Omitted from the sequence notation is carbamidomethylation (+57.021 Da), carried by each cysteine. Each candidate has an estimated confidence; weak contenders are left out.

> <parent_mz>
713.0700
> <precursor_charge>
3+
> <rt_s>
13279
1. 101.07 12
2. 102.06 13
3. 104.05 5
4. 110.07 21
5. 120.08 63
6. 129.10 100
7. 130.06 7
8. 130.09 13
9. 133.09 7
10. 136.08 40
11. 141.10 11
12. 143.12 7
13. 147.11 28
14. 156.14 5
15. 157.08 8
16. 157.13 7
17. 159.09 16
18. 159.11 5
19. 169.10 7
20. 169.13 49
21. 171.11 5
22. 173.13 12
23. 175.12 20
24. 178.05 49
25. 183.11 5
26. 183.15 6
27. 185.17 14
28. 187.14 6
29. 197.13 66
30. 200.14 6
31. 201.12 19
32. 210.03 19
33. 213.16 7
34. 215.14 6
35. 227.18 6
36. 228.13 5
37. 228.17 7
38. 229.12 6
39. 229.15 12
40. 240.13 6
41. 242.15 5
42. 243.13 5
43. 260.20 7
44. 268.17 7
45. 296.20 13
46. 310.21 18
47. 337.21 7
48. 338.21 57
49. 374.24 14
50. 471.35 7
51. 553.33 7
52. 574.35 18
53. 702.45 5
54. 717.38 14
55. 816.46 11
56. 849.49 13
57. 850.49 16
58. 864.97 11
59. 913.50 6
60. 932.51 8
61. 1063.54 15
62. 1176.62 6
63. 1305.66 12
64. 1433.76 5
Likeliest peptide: (-17.03)-QILAPVVKEIMDDKSLNIK
How sure: 0.99
Precursor error: +0.8 ppm; Intensity explained: 47%; Bond coverage: 13 of 18; Protein's organism: Homo sapiens; Neutral mass: 2136.188 Da; Order taken from the database: Q1-L3, S15-L16
Interpreted peaks:
ion	m/z
immonium Q	101.07
immonium E	102.06
immonium M	104.05
y1-H2O	129.10
y1-NH3	130.09
y1	147.11
a2	197.13
y2	260.20
int. APV	268.17
int. PVV	296.20
a3	310.21
b3	338.21
y3	374.24
int. PVVKE	553.33
y5	574.35
y6	702.45
y12 2+	717.38
y14 2+	816.46
y15 2+	864.97
y8	932.51
y9	1063.54
y10	1176.62
y11	1305.66
y12	1433.76

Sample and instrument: Sample origin: Homo sapiens. The sample: material: peripheral blood mononuclear cells; treatment: inflammatory stimulation plus dexamethasone; extract: cytoplasmic proteins. Cleavage enzyme: trypsin. Precursor fragmentation: HCD.